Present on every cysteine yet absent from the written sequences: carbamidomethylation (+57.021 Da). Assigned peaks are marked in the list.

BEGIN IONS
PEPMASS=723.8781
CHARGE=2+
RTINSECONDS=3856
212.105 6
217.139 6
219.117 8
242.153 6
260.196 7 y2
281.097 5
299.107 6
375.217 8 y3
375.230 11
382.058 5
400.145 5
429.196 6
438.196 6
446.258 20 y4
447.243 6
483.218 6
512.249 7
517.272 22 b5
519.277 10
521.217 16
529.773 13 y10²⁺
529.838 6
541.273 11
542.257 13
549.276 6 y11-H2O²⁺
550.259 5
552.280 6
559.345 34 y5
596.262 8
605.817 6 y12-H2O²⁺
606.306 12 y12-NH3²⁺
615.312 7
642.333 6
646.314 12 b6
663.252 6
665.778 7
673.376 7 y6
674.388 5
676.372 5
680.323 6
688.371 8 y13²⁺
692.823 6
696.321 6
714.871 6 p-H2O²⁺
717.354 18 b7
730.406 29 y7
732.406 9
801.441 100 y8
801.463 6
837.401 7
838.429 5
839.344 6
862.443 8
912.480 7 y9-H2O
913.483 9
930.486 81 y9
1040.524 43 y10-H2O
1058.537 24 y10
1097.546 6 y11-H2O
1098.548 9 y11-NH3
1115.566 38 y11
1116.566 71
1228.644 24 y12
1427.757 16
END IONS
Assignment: AFLGQEAGNLADLK - 99%
Modified residues: none
Formula: C64H103N17O21
Precursor error: -6.8 ppm
Share of listed intensity explained: 60%
Bond coverage: 12 of 13
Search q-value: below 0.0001
Residues whose order the peaks leave open: L13-K14

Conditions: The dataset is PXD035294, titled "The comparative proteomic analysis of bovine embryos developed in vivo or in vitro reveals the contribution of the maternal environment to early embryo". This sample is of Bos taurus origin. Conditions of this sample: material: pool of 4 embryos; time: 4-6 cell stage. enzyme=trypsin. Acquisition instrument: timsTOF.